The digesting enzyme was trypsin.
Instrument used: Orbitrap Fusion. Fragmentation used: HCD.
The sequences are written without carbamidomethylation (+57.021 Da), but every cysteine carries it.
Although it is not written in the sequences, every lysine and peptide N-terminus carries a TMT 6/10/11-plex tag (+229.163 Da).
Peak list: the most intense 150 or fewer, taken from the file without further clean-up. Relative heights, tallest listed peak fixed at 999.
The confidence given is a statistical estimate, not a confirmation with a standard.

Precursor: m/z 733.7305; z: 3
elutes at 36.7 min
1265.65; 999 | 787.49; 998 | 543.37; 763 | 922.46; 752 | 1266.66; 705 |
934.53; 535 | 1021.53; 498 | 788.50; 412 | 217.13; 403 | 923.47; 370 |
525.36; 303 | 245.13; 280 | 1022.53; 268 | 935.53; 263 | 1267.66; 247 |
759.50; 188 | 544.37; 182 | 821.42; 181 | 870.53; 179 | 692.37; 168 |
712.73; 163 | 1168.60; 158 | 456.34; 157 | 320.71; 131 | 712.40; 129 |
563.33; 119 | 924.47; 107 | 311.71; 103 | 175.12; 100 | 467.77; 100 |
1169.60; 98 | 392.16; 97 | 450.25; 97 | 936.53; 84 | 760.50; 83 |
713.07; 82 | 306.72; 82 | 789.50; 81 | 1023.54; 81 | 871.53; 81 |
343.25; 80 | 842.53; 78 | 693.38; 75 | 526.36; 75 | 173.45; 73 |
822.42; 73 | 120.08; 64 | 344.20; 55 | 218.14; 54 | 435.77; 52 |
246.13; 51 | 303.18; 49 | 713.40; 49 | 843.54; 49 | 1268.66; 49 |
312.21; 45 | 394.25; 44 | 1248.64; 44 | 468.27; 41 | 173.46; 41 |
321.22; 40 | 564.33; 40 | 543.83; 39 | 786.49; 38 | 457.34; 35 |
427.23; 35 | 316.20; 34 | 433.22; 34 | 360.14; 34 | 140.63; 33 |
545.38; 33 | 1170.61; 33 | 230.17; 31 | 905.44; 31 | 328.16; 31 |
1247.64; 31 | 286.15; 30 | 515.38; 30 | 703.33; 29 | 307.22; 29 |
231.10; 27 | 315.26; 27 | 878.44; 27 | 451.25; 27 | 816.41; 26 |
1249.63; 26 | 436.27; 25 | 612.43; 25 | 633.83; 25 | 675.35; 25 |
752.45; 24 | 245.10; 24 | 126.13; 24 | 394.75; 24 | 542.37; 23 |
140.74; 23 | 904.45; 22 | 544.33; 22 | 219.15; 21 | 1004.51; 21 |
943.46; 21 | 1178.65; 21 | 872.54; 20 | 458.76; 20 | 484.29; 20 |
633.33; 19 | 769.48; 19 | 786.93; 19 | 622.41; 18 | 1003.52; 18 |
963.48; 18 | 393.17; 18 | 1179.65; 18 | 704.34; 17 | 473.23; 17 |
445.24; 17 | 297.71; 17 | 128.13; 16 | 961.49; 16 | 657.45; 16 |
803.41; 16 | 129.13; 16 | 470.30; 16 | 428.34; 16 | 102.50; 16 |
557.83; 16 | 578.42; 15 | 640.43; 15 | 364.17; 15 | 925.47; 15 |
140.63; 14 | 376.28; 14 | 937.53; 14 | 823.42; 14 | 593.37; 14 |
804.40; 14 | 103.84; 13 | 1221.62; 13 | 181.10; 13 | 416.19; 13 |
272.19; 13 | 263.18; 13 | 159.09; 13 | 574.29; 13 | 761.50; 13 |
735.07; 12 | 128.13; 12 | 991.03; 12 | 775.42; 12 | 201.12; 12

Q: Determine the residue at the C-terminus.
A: That is arginine (R).

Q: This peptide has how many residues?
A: 16 residues long.

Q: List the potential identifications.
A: LLSPFM(+15.99)PFVTEELFQR
Confidence: 99%
Close rivals: none

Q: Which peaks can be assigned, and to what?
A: 120.08 [imm F], 126.13 [reporter], 128.13 [reporter], 128.13 [reporter], 129.13 [reporter], 175.12 [y1+], 201.12 [internal LS], 217.13 [internal PF-CO], 218.14 [internal PF-CO isotope], 230.17 [cleaved tag], 231.10 [internal TE], 245.10 [internal M(+15.99)P], 245.13 [internal PF], 246.13 [internal PF isotope], 286.15 [y2-NH3+], 303.18 [y2+], 315.26 [a1+], 343.25 [b1+], 344.20 [internal PFV], 360.14 [internal TEE], 392.16 [internal PFM(+15.99)], 393.17 [internal PFM(+15.99) isotope], 428.34 [a2+], 433.22 [y3-NH3+], 445.24 [internal LSPF], 450.25 [y3+], 451.25 [y3+ isotope], 456.34 [b2+], 457.34 [b2+ isotope], 473.23 [internal TEEL], 515.38 [a3+], 525.36 [b3-H2O+], 526.36 [b3-H2O+ isotope], 543.37 [b3+], 544.37 [b3+ isotope], 545.38 [b3+ 2nd isotope], 563.33 [y4+], 564.33 [y4+ isotope], 574.29 [internal PFVTE], 612.43 [a4+], 622.41 [b4-H2O+], 633.33 [y10++], 633.83 [y10++ isotope], 640.43 [b4+], 675.35 [y5-NH3+], 692.37 [y5+], 693.38 [y5+ isotope], 703.33 [internal PFVTEE], 704.34 [internal PFVTEE isotope], 712.40 [prec-CH4SO+++], 712.73 [prec-CH4SO+++ isotope], 713.07 [prec-CH4SO+++ 2nd isotope], 713.40 [prec-CH4SO+++ 3rd isotope], 759.50 [a5+], 760.50 [a5+ isotope], 761.50 [a5+ 2nd isotope], 769.48 [b5-H2O+], 787.49 [b5+], 788.50 [b5+ isotope], 789.50 [b5+ 2nd isotope], 803.41 [y6-H2O+], 821.42 [y6+], 822.42 [y6+ isotope], 823.42 [y6+ 2nd isotope], 870.53 [b6-CH4SO+], 871.53 [b6-CH4SO+ isotope], 872.54 [b6-CH4SO+ 2nd isotope], 904.45 [y7-H2O+], 905.44 [y7-NH3+], 922.46 [y7+], 923.47 [y7+ isotope], 924.47 [y7+ 2nd isotope], 925.47 [y7+ 3rd isotope], 934.53 [b6+], 935.53 [b6+ isotope], 936.53 [b6+ 2nd isotope], 937.53 [b6+ 3rd isotope], 1003.52 [y8-H2O+], 1004.51 [y8-NH3+], 1021.53 [y8+], 1022.53 [y8+ isotope], 1023.54 [y8+ 2nd isotope], 1168.60 [y9+], 1169.60 [y9+ isotope], 1170.61 [y9+ 2nd isotope], 1178.65 [b8+], 1179.65 [b8+ isotope], 1247.64 [y10-H2O+], 1248.64 [y10-NH3+], 1249.63 [y10-NH3+ isotope], 1265.65 [y10+], 1266.66 [y10+ isotope], 1267.66 [y10+ 2nd isotope], 1268.66 [y10+ 3rd isotope]